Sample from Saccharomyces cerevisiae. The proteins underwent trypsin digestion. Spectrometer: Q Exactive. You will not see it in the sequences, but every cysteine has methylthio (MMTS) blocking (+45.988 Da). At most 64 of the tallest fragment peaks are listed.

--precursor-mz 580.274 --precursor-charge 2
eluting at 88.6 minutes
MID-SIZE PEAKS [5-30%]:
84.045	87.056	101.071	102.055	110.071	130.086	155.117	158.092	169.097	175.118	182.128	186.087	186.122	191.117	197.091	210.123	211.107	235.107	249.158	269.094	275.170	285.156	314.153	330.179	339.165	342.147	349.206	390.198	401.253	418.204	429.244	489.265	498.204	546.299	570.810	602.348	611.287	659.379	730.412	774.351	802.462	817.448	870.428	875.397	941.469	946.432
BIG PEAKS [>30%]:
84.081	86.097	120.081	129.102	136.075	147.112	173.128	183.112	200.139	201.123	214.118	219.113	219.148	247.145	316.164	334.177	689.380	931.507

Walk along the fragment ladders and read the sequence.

The precursor at m/z 580.274, charge 2+, has a neutral mass of 1158.533 Da.

Stepping through the y ions from the C-terminus, beginning from water plus a proton (19.018):
y1 147.112: +128.094 = K
y3 349.206: +202.094 = possibly A + M, or T + T (order not shown)
y4 498.204: +148.998 = C(+45.99)
y5 611.287: +113.083 = L/I
y6 774.351: +163.064 = Y
y7 875.397: +101.046 = T
y8 946.432: +71.035 = A
Delta (MH+ - last y): 213.11 = possibly G + R, or N + V (order not shown)

For the b series, read from the N-terminus and start from a proton (1.007):
b2 214.118: +213.111 = possibly G + R, or N + V (order not shown)
b3 285.156: +71.038 = A

Together the steps give <gap 213.111>ATYLC<gap 202.094>K, with each open stretch written as its mass. Leu and Ile weigh the same, so both are written L.

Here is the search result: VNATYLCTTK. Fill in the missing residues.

Gap 213.111 -> VN (213.111)
Gap 202.094 -> TT (202.095)
The whole peptide comes to 1158.541 Da, against 1158.533 measured.

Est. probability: 90%
Ion assignments: imm L/I = 86.097, imm Y = 136.075, y1-H2O+ = 129.102, b2+ = 214.118, imm K-NH3 = 84.081, y1+ = 147.112, y8+ = 946.432, y6+ = 774.351, y5+ = 611.287, y7+ = 875.397, y1-NH3+ = 130.086, b2-NH3+ = 197.091, y4+ = 498.204, y3+ = 349.206, b3+ = 285.156, a2+ = 186.122, imm N = 87.056